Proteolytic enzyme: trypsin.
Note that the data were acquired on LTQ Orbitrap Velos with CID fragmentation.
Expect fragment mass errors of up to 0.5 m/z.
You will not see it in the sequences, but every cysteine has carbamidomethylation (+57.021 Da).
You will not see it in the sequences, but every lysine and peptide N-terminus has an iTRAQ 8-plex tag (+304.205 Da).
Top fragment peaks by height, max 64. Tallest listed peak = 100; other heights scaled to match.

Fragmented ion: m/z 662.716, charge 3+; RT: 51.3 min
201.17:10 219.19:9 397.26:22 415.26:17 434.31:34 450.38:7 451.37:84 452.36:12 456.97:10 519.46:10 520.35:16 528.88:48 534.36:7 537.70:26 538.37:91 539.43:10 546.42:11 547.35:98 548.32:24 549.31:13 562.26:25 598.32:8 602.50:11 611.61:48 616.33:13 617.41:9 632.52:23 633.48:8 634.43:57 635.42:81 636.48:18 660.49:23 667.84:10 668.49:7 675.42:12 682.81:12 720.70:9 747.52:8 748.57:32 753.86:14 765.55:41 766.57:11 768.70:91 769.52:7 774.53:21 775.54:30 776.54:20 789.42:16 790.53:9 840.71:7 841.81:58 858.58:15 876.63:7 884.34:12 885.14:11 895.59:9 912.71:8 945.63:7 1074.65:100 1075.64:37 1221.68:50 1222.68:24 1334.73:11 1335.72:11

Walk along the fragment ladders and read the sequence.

The precursor has m/z 662.716 and charge 3+, which gives a neutral mass of 1985.126 Da.

Here is the y series, read from the C-terminus and starting from water plus a proton (19.018):
y1 451.37: +432.35 = K(+304.21)
y2 538.37: +87.00 = S
y4 765.55: +227.18 = possibly A + R, or L/I + N, or Q + V (order not shown)
y5 912.71: +147.16 = F
MH+ minus the last y ion: 1073.42 = a gap, left open

For the b series, read from the N-terminus and start from a proton (1.007):
b1 434.31: +433.30 = E with the terminal +304.21
b2 547.35: +113.04 = L/I
b3 660.49: +113.14 = L/I
b5 858.58: +198.09 = possibly P + T, or V + V (order not shown)
b6 945.63: +87.05 = S
b7 1074.65: +129.02 = E
b8 1221.68: +147.03 = F
b9 1334.73: +113.05 = L/I
From the final b ion to the whole peptide (MH+ minus water): 633.39 = a gap, left open

b 1334.73 plus y 538.37 differs from the neutral mass plus two protons by 114.04 = N

Result: ELL[gap 198.09]SEFLNSK, incomplete where a mass is shown. Read L as L or I.

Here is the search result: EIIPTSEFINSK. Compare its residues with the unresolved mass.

The gap of 198.09 is PT, calculated 198.100.
Whole peptide: calculated 1985.129 Da, measured 1985.126.

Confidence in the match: 99%
Matched peaks: {"434.31": "b1", "451.37": "y1", "452.36": "y1 13C", "456.97": "y5^2", "519.46": "a2", "520.35": "y2-H2O", "528.88": "b7-H2O^2", "538.37": "y2", "539.43": "y2 13C", "547.35": "b2", "548.32": "b2 13C", "602.50": "b8-H2O^2", "611.61": "b8^2", "632.52": "a3", "634.43": "y3-H2O", "635.42": "y3-NH3", "636.48": "y3-NH3 13C", "660.49": "b3", "667.84": "b9^2", "720.70": "y10^2", "747.52": "y4-H2O", "765.55": "y4", "766.57": "y4 13C", "768.70": "b11^2", "858.58": "b5", "895.59": "y5-NH3", "912.71": "y5", "945.63": "b6", "1074.65": "b7", "1075.64": "b7 13C", "1221.68": "b8", "1222.68": "b8 13C", "1334.73": "b9", "1335.72": "b9 13C"}